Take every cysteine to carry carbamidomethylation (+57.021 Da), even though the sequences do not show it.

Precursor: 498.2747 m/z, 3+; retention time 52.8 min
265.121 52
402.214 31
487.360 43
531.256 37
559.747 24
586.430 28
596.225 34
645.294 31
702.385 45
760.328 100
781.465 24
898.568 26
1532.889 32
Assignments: 487.360 y4, 586.430 y5, 402.214 b4, 531.256 b5, 645.294 b6, 760.328 b7
Peptide matches:
- RTGSENDFVVLKK (99%)
Modifications: none | Molecular formula: C65H109N19O21 | Explained intensity: 53% | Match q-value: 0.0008 | From protein: Keratin, type II cytoskeletal 1b (KRT77, Q7Z794) | Measured neutral mass: 1491.802 Da | Order taken from the database: R1-S4, V10-K13

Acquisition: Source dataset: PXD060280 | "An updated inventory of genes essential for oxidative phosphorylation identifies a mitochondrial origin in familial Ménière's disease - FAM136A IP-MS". The biological material was derived from Homo sapiens. Digestion enzyme: trypsin. Data were collected with HCD fragmentation on Orbitrap Exploris 480.